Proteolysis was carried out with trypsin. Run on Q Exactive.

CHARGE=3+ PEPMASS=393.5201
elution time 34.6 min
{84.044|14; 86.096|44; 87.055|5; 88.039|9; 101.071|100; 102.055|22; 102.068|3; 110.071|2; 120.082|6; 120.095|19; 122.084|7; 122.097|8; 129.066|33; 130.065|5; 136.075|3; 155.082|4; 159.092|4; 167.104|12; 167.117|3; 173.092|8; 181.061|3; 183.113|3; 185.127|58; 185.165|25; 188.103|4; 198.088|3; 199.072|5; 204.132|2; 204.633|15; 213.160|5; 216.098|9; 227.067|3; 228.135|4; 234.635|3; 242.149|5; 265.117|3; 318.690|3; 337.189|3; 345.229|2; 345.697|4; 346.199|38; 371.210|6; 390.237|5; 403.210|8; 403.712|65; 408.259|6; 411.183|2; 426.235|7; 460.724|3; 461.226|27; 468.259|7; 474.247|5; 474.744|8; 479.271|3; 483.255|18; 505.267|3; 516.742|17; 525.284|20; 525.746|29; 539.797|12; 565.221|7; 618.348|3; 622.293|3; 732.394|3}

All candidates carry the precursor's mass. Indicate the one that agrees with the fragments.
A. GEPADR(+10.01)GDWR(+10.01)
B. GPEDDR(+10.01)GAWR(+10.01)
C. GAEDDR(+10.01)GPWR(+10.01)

C

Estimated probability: 0.99
Assigned peaks: a2 at 101.071; y6++ at 403.712; y1 at 185.127; y5++ at 346.199; b2 at 129.066; y8++ at 525.746; y7++ at 461.226; imm(E) at 102.055; y4 at 525.284; y8-H2O++ at 516.742; imm(E-H2O) at 84.044; imm(D) at 88.039; y3 at 468.259; y2 at 371.210; GP internal at 155.082; imm(W) at 159.092; y3++ at 234.635; y1-H2O at 167.117